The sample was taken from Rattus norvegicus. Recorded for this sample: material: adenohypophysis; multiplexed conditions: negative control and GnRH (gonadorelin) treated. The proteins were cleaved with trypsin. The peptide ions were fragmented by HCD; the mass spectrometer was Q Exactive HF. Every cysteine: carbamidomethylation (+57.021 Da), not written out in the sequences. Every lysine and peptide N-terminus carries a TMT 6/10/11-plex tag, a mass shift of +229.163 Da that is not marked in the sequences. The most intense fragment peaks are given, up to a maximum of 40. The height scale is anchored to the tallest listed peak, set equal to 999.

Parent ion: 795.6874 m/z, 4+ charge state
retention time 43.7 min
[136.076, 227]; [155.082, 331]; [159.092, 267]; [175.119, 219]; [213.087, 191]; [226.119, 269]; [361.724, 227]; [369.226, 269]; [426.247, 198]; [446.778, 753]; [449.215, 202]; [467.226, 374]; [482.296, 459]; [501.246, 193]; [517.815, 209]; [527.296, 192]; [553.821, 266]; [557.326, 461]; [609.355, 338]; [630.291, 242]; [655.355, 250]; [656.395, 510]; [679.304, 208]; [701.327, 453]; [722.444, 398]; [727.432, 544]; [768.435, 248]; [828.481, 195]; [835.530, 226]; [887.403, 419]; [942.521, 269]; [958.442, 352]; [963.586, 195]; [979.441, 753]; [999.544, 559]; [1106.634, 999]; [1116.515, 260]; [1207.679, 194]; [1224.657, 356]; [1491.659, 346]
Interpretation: HELLLGAAGSGPGAGQQQATPGALLQTGPPR
How sure: fairly high, 90%
PTMs: only the fixed ones
Mass error: +4.9 ppm
Explained intensity: 46%
Bonds covered: 14 of 30
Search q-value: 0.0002
Source protein: U5 small nuclear ribonucleoprotein 40 kDa protein (Snrnp40, D4A944)
Residues: 64-94
Order taken from the database: H1-L3, G9-A19, P21-L24
Ion assignments:
- 175.119: y1
- 369.226: y3
- 426.247: y4
- 527.296: y5
- 655.355: y6
- 768.435: y7
- 1106.634: y11
- 553.821: y11++
- 1207.679: y12
- 609.355: b3
- 722.444: b4
- 361.724: b4++
- 835.530: b5
- 446.778: b6++
- 963.586: b7
- 482.296: b7++
- 517.815: b8++
- 155.082: int(GP)
- 226.119: int(PGA)